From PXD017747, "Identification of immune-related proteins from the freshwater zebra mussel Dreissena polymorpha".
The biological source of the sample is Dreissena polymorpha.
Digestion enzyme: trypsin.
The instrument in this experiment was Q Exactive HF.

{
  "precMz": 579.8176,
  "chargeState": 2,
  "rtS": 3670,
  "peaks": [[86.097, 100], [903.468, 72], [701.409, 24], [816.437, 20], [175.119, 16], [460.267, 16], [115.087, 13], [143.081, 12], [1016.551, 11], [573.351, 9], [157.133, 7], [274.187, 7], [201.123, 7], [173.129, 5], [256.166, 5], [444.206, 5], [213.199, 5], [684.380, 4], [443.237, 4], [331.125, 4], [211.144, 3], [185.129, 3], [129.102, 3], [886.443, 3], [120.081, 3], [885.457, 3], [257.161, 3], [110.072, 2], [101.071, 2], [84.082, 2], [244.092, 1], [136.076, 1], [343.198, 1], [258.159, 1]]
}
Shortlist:
  AAISDQIWVR (prob. 99%)
Error: +1.2 ppm
Intensity explained: 94%
Cleavages seen: 8 of 9
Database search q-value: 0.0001
Precursor neutral mass: 1157.621 Da
Order taken from the database: none
Peak identities: 175.12: y1 | 274.19: y2 | 460.27: y3 | 573.35: y4 | 701.41: y5 | 816.44: y6 | 903.47: y7 | 1016.55: y8 | 143.08: b2 | 256.17: b3 | 343.20: b4 | 257.16: y2-NH3 | 443.24: y3-NH3 | 684.38: y5-NH3 | 886.44: y7-NH3 | 115.09: a2 | 157.13: int. AI-CO | 173.13: int. IS-CO | 185.13: int. AI | 201.12: int. IS | 244.09: int. DQ | 331.13: int. SDQ | 444.21: int. ISDQ | 86.10: imm(L/I) | 101.07: imm(Q)